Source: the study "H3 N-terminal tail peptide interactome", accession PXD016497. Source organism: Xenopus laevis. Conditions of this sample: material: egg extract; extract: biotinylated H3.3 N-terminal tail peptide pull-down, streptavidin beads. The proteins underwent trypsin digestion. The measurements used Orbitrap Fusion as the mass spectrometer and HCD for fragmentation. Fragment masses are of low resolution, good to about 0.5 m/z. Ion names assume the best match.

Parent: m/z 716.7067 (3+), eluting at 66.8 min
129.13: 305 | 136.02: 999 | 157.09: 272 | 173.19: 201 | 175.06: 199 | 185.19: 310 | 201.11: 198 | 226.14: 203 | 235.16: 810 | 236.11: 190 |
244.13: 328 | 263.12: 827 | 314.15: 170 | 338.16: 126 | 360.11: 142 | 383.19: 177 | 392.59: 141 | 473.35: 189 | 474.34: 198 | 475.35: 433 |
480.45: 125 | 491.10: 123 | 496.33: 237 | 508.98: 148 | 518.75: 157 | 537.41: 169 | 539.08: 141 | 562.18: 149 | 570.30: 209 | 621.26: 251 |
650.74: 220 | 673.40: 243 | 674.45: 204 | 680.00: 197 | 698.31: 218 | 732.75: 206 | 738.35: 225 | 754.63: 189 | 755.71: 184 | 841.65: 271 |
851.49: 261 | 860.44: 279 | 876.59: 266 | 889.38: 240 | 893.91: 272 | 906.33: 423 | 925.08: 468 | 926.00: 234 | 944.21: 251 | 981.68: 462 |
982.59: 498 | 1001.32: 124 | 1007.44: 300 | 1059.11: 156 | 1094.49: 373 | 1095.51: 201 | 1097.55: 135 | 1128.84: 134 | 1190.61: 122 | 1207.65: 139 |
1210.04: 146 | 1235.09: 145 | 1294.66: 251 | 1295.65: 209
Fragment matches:
* 175.06 = y1 +R
* 383.19 = y3 +AH
* 496.33 = y4 +L
* 738.35 = y6 +EI
* 981.68 = y8 +QD
* 1094.49 = y9 +I
* 1207.65 = y10 +I
* 1294.66 = y11 +S
* 698.31 = y12(2+) +T
* 893.91 = y15(2+) +YNN
* 263.12 = b2 +VY
* 1190.61 = y10-NH3
* 621.26 = b5-H2O
* 518.75 = b9-H2O(2+)
* 235.16 = a2
* 157.09 = y1-H2O or y2(2+)
* 136.02 = imm. Y
* 1095.51 = y9 M+1
Peptide call: VYVYNNTSIIQDEILAHR
Match probability: 0.99
Modifications: none
Chemical formula: C96H150N26O30
Error: -1.3 ppm
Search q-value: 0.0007
Protein's organism: Xenopus laevis
Neutral mass: 2147.098 Da
Residues the ladder does not order: V1-Y2, Y4-N6, Q11-D12, E13-I14, A16-H17